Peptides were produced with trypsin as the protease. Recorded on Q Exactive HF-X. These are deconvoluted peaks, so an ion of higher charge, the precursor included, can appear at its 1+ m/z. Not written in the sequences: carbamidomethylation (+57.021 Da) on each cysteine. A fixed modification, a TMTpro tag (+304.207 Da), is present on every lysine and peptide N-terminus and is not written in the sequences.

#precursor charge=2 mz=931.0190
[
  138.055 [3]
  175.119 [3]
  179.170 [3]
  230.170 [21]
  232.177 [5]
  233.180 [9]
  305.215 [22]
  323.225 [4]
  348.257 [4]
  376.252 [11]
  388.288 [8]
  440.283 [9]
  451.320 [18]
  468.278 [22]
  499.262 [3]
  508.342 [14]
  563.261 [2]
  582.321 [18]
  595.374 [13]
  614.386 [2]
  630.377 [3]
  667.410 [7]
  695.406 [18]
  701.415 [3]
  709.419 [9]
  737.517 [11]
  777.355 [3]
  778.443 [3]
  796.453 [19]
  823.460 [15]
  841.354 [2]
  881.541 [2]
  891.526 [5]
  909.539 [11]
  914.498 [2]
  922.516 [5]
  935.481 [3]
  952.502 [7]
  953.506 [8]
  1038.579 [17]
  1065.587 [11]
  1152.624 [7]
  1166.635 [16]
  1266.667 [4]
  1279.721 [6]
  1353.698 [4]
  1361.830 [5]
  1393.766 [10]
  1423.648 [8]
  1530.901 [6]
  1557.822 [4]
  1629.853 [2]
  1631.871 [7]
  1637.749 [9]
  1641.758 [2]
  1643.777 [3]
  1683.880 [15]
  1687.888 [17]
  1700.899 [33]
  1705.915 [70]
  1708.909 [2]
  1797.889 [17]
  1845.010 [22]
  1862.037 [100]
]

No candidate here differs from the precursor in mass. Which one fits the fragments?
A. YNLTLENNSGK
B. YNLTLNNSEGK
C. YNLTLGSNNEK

A
Match counts for b and y ions: 19 for A, 13 for B and 11 for C.

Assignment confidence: very high
Fragment annotation: 305.215 = tag ion | 440.283 = a(1) | 451.320 = y(1) | 468.278 = b(1) | 508.342 = y(2) | 582.321 = b(2) | 595.374 = y(3) | 667.410 = a(3) | 695.406 = b(3) | 709.419 = y(4) | 778.443 = b(4)-H2O | 796.453 = b(4) | 823.460 = y(5) | 881.541 = a(5) | 891.526 = b(5)-H2O | 909.539 = b(5) | 935.481 = y(6)-NH3 | 952.502 = y(6) | 953.506 = y(6) iso1 | 1038.579 = b(6) | 1065.587 = y(7) | 1152.624 = b(7) | 1166.635 = y(8) | 1266.667 = b(8) | 1279.721 = y(9) | 1353.698 = b(9) | 1393.766 = y(10)